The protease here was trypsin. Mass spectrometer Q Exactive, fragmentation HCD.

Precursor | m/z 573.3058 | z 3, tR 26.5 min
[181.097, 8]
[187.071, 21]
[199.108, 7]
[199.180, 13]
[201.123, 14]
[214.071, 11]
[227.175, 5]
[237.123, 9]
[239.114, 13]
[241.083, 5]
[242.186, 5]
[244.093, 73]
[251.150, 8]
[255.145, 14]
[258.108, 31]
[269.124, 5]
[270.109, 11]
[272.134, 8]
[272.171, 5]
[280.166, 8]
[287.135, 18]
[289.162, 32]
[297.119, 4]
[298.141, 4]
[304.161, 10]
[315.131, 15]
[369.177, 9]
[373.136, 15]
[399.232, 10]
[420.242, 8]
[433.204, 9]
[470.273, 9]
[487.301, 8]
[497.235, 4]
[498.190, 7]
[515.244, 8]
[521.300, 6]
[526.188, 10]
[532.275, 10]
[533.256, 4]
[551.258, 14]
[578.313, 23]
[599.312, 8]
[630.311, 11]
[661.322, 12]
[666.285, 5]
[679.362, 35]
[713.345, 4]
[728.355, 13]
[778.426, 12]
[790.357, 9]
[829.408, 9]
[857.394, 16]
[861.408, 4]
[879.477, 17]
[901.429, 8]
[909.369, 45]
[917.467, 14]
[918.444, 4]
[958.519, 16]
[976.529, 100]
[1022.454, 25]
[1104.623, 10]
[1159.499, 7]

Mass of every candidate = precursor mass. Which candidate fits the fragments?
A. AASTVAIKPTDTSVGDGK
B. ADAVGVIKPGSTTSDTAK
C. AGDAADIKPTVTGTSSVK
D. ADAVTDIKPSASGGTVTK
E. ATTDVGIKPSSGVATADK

Final answer: C, AGDAADIKPTVTGTSSVK. Totals of matched b and y ions: 0 for A, 2 for B, 10 for C, 2 for D and 0 for E.

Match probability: 0.99
Identified fragments: 420.242 y4, 578.313 y6, 679.362 y7, 778.426 y8, 879.477 y9, 976.529 y10, 1104.623 y11, 244.093 b3, 315.131 b4, 599.312 b13^2+, 958.519 y10-18, 297.119 b4-18, 728.355 b16-17^2+, 287.135 a4, 258.108 internal DAA, 373.136 internal DAAD